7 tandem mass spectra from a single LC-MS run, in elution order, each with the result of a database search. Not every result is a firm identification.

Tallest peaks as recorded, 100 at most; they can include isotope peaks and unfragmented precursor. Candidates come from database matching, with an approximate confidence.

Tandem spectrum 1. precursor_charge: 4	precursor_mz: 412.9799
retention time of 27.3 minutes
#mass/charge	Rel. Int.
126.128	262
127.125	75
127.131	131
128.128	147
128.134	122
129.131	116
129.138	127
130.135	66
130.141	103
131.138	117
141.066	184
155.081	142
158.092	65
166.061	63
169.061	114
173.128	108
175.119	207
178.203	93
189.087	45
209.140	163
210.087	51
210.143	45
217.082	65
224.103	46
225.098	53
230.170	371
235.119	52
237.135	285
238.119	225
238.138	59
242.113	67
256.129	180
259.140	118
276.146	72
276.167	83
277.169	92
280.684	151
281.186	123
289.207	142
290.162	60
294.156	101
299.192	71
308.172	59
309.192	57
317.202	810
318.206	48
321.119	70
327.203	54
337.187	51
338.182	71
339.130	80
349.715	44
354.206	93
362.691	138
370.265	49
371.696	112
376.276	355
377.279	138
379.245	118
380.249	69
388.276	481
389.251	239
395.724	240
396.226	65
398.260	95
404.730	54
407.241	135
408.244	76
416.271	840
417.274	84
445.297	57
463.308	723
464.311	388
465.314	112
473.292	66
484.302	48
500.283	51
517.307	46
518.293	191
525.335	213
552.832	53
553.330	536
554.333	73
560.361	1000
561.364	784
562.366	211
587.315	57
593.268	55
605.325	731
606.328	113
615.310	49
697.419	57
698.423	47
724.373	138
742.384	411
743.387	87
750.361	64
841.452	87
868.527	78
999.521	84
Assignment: [TMT6plex]-SVHPGTVHSELTR
P(correct): 99%
Fragment ions:
b(2)+	416.271
b(1)+	317.202
y(5)+	605.325
b(3)+	553.330
a(2)+	388.276
y(6)+	742.384
cleaved tag	230.170
int(VH)	237.135
reporter ion	126.128
b(6)-H2O++	395.724
y(3)+	389.251
int(PGT-H2O)	238.119
a(3)+	525.335
y(1)+	175.119
y(4)+	518.293
int(PGT)	256.129
int(VH-CO)	209.140
reporter ion	128.128
int(PG)	155.081
a(1)+	289.207
y(6)-H2O+	724.373
y(6)-H2O++	362.691
reporter ion	127.131
reporter ion	129.138
reporter ion	128.134
y(2)-NH3+	259.140
reporter ion	131.138
reporter ion	129.131
y(5)+ 13C	606.328
y(6)++	371.696
reporter ion	130.141
b(2)-H2O+	398.260
b(5)++	354.206
b(3)++	277.169
y(7)+	841.452
y(6)+ 13C	743.387
y(9)+	999.521
b(2)+ 13C	417.274
y(2)+	276.167
reporter ion	127.125
b(3)+ 13C	554.333
int(TVH)	338.182
reporter ion	130.135
int(SE)	217.082
b(6)-H2O++ 13C	396.226
y(1)-NH3+	158.092
int(VH) 13C	238.138
y(5)-H2O+	587.315
b(6)++	404.730
int(HS)	225.098
int(HP)	235.119
y(4)-H2O+	500.283
b(1)+ 13C	318.206
int(VH-CO) 13C	210.143
int(SE-CO)	189.087

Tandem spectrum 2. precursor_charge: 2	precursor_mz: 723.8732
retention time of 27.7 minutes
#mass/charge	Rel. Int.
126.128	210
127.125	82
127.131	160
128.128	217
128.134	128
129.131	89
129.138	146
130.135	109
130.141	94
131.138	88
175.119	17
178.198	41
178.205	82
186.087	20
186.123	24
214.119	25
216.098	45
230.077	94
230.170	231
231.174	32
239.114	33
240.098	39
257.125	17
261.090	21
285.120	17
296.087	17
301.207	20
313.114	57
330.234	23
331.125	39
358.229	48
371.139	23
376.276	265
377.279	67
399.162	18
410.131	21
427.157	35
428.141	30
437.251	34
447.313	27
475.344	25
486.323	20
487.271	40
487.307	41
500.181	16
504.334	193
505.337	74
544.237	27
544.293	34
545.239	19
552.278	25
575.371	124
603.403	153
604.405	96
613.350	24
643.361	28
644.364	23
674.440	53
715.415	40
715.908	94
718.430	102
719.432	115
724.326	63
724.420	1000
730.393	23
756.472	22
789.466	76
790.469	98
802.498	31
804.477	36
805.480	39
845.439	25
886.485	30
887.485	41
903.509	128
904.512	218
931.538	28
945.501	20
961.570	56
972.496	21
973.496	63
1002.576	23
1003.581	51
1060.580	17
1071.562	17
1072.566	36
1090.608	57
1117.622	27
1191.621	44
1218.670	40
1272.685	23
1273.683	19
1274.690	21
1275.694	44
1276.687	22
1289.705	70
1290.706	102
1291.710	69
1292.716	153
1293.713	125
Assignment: DNTNVNADVQK[TMT6plex]
P(correct): 99%
Fragment ions:
y(1)+	376.276
cleaved tag	230.170
reporter ion	128.128
reporter ion	126.128
y(2)+	504.334
reporter ion	127.131
y(3)+	603.403
reporter ion	129.138
y(6)+	903.509
reporter ion	128.134
reporter ion	130.135
y(4)+	718.430
y(3)+ 13C	604.405
reporter ion	130.141
b(2)+	230.077
reporter ion	129.131
reporter ion	131.138
reporter ion	127.125
y(5)+	789.466
y(2)+ 13C	505.337
y(1)+ 13C	377.279
b(3)-H2O+	313.114
y(2)-NH3+	487.307
b(3)+	331.125
b(4)-H2O+	427.157
cleaved tag 13C	231.174
b(4)-NH3+	428.141
y(6)-NH3+	886.485
b(5)+	544.237
y(7)+	1002.576
y(2)-H2O+	486.323
b(5)+ 13C	545.239

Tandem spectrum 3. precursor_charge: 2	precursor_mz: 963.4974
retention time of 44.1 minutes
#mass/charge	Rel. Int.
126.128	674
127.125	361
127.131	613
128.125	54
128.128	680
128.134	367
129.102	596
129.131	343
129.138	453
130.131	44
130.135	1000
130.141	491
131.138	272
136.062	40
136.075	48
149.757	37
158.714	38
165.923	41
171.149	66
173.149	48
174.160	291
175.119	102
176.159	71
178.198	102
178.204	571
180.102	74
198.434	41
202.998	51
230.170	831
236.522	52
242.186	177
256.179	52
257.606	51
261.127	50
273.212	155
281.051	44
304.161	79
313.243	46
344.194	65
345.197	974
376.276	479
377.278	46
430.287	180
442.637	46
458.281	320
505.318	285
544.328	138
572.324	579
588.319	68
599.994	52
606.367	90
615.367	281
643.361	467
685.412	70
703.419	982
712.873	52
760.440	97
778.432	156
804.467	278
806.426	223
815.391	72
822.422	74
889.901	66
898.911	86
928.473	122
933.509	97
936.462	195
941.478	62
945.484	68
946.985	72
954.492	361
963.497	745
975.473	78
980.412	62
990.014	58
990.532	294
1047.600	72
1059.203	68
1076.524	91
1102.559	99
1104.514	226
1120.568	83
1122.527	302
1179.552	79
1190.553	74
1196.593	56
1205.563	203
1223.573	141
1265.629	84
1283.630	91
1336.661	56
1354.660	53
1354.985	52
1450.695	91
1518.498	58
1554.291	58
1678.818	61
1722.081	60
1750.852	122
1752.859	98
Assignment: no confident match

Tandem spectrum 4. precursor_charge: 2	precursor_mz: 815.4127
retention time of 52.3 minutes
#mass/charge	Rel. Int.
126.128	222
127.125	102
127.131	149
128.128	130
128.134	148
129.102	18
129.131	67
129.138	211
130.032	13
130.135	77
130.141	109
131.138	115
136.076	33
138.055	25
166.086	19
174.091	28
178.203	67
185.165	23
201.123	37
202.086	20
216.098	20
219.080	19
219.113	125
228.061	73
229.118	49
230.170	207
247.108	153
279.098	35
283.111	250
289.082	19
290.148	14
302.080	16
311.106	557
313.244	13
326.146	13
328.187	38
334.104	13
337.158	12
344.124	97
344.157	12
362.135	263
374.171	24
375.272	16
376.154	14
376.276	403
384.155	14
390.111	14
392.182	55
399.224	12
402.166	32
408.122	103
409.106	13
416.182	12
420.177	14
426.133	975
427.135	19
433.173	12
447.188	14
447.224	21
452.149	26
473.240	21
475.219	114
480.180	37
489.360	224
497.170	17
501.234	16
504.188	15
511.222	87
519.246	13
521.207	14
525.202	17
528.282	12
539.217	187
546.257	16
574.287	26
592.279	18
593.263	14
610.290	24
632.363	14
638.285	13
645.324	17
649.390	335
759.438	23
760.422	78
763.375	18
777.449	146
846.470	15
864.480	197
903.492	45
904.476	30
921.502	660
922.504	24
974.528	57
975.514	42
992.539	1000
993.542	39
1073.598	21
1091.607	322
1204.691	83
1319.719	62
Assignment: M[Oxidation]YDLVAGSQC[Carbamidomethyl]LK[TMT6plex]
P(correct): 99%
Fragment ions:
y(7)+	992.539
b(3)+	426.133
y(6)+	921.502
b(2)+	311.106
y(1)+	376.276
y(3)+	649.390
y(8)+	1091.607
b(3)-CH4SO+	362.135
a(2)+	283.111
y(2)+	489.360
reporter ion	126.128
reporter ion	129.138
cleaved tag	230.170
y(5)+	864.480
b(4)+	539.217
b(2)-CH4SO+	247.108
reporter ion	127.131
reporter ion	128.134
y(4)+	777.449
reporter ion	128.128
reporter ion	131.138
b(4)-CH4SO+	475.219
reporter ion	130.141
b(3)-H2O+	408.122
reporter ion	127.125
a(4)+	511.222
y(9)+	1204.691
y(4)-NH3+	760.422
reporter ion	130.135
reporter ion	129.131
y(10)+	1319.719
y(7)-H2O+	974.528
int(YDL)	392.182
int(DL)	229.118
y(6)-H2O+	903.492
y(7)-NH3+	975.514
y(7)+ 13C	993.542
int(DLV)	328.187
int(DL-CO)	201.123
int(YD)	279.098
Y immonium	136.076
y(6)-NH3+	904.476
b(5)-CH4SO+	574.287
a(5)+	610.290
y(6)+ 13C	922.504
y(4)-H2O+	759.438
y(8)-H2O+	1073.598
int(SQ)	216.098
b(3)+ 13C	427.135
b(6)-CH4SO+	645.324
y(5)-H2O+	846.470
b(4)-H2O+	521.207
y(3)-NH3+	632.363
b(5)+	638.285
int(DLVA)	399.224
int(AGSQ)	344.157

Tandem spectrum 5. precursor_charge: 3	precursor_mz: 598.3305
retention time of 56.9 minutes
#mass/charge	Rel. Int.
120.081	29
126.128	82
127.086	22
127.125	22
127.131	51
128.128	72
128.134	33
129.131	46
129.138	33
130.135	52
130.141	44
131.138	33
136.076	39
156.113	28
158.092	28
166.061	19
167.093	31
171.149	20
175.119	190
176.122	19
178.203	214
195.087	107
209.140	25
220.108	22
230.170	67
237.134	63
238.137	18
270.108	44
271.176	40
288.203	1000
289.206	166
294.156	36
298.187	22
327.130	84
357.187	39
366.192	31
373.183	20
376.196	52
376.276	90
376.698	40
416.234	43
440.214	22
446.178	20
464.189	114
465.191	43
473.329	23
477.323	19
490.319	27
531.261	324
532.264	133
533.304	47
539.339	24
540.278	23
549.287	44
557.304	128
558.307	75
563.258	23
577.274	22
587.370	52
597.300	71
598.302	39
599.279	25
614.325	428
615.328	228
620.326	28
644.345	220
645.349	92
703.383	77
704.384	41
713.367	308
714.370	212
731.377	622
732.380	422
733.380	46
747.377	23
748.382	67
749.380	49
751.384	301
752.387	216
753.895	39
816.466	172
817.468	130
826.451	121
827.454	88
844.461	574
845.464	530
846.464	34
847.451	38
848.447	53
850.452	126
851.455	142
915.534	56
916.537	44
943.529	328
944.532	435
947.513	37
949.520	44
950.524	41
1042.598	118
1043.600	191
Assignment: [TMT6plex]-GEN[Deamidated]LSLVVHGPGDIR
P(correct): 99%
Fragment ions:
y(2)+	288.203
b(5)+	731.377
b(6)+	844.461
b(6)+ 13C	845.464
y(6)+	614.325
b(5)+ 13C	732.380
b(7)+	943.529
b(3)+	531.261
b(5)-H2O+	713.367
y(7)+	751.384
y(6)+ 13C	615.328
b(4)+	644.345
y(7)+ 13C	752.387
b(5)-H2O+ 13C	714.370
y(1)+	175.119
a(6)+	816.466
y(2)+ 13C	289.206
b(3)+ 13C	532.264
a(6)+ 13C	817.468
y(5)+	557.304
y(8)+	850.452
b(6)-H2O+	826.451
b(8)+	1042.598
int(HG)	195.087
b(4)+ 13C	645.349
b(6)-H2O+ 13C	827.454
int(GPGD)	327.130
reporter ion	126.128
a(5)+	703.383
y(5)+ 13C	558.307
reporter ion	128.128
cleaved tag	230.170
int(VH)	237.134
a(7)+	915.534
y(7)++	376.196
reporter ion	130.135
reporter ion	127.131
b(5)+ 13C2	733.380
reporter ion	129.131
a(7)+ 13C	916.537
int(PGD)	270.108
reporter ion	130.141
y(9)+	949.520
b(2)+	416.234
a(5)+ 13C	704.384
y(9)+ 13C	950.524
y(7)++ 13C	376.698
y(2)-NH3+	271.176
y(14)++	753.895
int(VHG)	294.156
b(6)+ 13C2	846.464
reporter ion	129.138
reporter ion	128.134
reporter ion	131.138
int(HG-CO)	167.093
y(1)-NH3+	158.092
int(VH-CO)	209.140
y(5)-NH3+	540.278
reporter ion	127.125
y(1)+ 13C	176.122
int(VH) 13C	238.137

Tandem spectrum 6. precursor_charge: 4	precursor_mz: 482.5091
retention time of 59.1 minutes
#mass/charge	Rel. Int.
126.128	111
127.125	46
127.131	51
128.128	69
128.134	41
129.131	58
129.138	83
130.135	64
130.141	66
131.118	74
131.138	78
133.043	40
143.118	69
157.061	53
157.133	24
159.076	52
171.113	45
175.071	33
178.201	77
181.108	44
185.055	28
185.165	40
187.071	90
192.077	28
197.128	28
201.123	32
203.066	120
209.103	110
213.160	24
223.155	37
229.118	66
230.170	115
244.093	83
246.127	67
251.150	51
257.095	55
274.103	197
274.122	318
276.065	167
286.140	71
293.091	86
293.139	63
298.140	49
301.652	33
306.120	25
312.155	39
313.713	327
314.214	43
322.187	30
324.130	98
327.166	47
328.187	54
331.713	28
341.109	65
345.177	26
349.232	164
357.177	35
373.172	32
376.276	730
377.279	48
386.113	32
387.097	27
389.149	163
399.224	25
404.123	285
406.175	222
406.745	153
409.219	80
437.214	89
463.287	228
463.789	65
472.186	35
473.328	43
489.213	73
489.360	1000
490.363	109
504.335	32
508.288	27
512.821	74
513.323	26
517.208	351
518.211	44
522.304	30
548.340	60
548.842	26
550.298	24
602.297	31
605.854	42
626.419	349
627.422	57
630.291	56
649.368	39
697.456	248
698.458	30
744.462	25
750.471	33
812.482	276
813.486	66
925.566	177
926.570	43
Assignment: IC[Carbamidomethyl]DQISDAVLDAHLK[TMT6plex]
P(correct): 99%
Fragment ions:
y(2)+	489.360
y(1)+	376.276
b(4)+	517.208
y(3)+	626.419
y(3)++	313.713
b(2)+	274.122
int(C[Carbamidomethyl]DQ)	404.123
y(5)+	812.482
y(4)+	697.456
y(6)++	463.287
int(SDA)	274.103
y(6)+	925.566
int(C[Carbamidomethyl]D)	276.065
y(4)++	349.232
b(3)+	389.149
y(5)++	406.745
int(SD)	203.066
cleaved tag	230.170
reporter ion	126.128
int(AH)	209.103
y(2)+ 13C	490.363
int(DAH)	324.130
int(DA)	187.071
int(LDAH)	437.214
int(DQ)	244.093
reporter ion	129.138
reporter ion	131.138
y(7)++	512.821
a(4)+	489.213
int(DAV)	286.140
reporter ion	128.128
int(AV-CO)	143.118
a(2)+	246.127
reporter ion	130.141
y(5)+ 13C	813.486
int(LD)	229.118
y(6)++ 13C	463.789
reporter ion	130.135
y(8)++	548.340
reporter ion	129.131
y(3)+ 13C	627.422
b(5)+	630.291
int(VLD)	328.187
int(DA-CO)	159.076
reporter ion	127.131
int(HL)	251.150
y(1)+ 13C	377.279
reporter ion	127.125
int(AV)	171.113
b(4)+ 13C	518.211
int(AH-CO)	181.108
y(3)++ 13C	314.214
y(6)+ 13C	926.570
y(9)++	605.854
reporter ion	128.134
int(VL-CO)	185.165
C(cam) immonium	133.043
y(10)++	649.368
int(HL-CO)	223.155
int(DQI)	357.177
int(SD-CO)	175.071
int(IS)	201.123
int(SDAV)	373.172
a(5)+	602.297
y(4)+ 13C	698.458
int(AHL)	322.187
int(SD-H2O)	185.055
y(7)++ 13C	513.323
y(8)++ 13C	548.842
int(DAVL)	399.224
int(VL)	213.160

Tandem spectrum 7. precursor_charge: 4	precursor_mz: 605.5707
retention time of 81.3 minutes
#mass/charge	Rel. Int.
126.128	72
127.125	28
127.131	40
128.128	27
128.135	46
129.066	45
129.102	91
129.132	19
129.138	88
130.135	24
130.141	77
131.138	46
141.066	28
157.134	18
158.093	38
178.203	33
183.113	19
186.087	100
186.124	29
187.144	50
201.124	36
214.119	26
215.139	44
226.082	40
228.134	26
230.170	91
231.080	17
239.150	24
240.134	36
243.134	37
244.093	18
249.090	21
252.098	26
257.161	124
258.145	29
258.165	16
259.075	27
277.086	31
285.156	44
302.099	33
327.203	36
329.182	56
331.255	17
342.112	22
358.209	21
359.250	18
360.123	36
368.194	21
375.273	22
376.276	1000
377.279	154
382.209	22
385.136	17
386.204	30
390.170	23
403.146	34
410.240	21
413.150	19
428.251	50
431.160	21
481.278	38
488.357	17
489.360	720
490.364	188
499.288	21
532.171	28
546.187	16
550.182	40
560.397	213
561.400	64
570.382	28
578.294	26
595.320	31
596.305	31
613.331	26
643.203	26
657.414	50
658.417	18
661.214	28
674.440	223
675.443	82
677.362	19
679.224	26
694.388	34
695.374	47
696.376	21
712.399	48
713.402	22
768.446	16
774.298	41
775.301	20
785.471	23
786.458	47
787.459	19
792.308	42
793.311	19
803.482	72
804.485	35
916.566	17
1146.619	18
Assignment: GAGVTLNVLEM[Oxidation]TADDLENALK[TMT6plex]
P(correct): 99%
Fragment ions:
y(1)+	376.276
y(2)+	489.360
y(4)+	674.440
y(3)+	560.397
y(2)+ 13C	490.364
y(1)+ 13C	377.279
a(4)+	257.161
b(3)+	186.087
cleaved tag	230.170
reporter ion	129.138
y(4)+ 13C	675.443
reporter ion	130.141
reporter ion	126.128
y(5)+	803.482
y(3)+ 13C	561.400
int(TLN)	329.182
int(TL-CO)	187.144
int(VTLN)	428.251
y(4)-NH3+	657.414
b(8)+	712.399
y(5)-NH3+	786.458
b(8)-NH3+	695.374
reporter ion	131.138
reporter ion	128.135
int(AG)	129.066
b(4)+	285.156
int(TL)	215.139
reporter ion	127.131
int(EN-H2O)	226.082
a(3)+	158.093
b(6)-H2O+	481.278
int(LE)	243.134
int(VT)	201.124
int(GVT-H2O)	240.134
int(LNV)	327.203
y(5)+ 13C	804.485
int(TADD)	403.146
b(8)-H2O+	694.388
int(ADD)	302.099
int(EM[Oxidation])	277.086
b(7)-NH3+	596.305
b(7)-H2O+	595.320
b(5)+	386.204
int(GVT)	258.145
int(NV-CO)	186.124
reporter ion	127.125
int(EM[Oxidation]-H2O)	259.075
reporter ion	128.128
int(NV)	214.119
b(7)+	613.331
int(LN)	228.134
reporter ion	130.135
int(LEM[Oxidation])	390.170
y(5)-H2O+	785.471
b(8)+ 13C	713.402
a(5)+	358.209
int(M[Oxidation]T)	249.090
b(8)-NH3+ 13C	696.376
b(5)-H2O+	368.194
b(6)+	499.288
y(5)-NH3+ 13C	787.459
reporter ion	129.132
int(VT-H2O)	183.113
y(8)+	1146.619
int(EN)	244.093
y(4)-NH3+ 13C	658.417
y(1)-NH3+	359.250
int(M[Oxidation]T-H2O)	231.080
y(6)+	916.566
a(4)+ 13C	258.165

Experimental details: Sampled organism(s): Mus musculus. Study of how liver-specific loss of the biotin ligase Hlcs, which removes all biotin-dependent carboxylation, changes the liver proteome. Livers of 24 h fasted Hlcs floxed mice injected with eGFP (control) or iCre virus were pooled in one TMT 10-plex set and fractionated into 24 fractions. The sample: run type: fraction series; material: liver; genotype: Hlcs floxed; time: 24 h fasted; tmt mix: eGFP-injected control and iCre-injected Hlcs liver knockout; fraction: 17. Proteins were proteolysed with trypsin. Mass spectrometer: Orbitrap Fusion Lumos. Fragmentation method: HCD.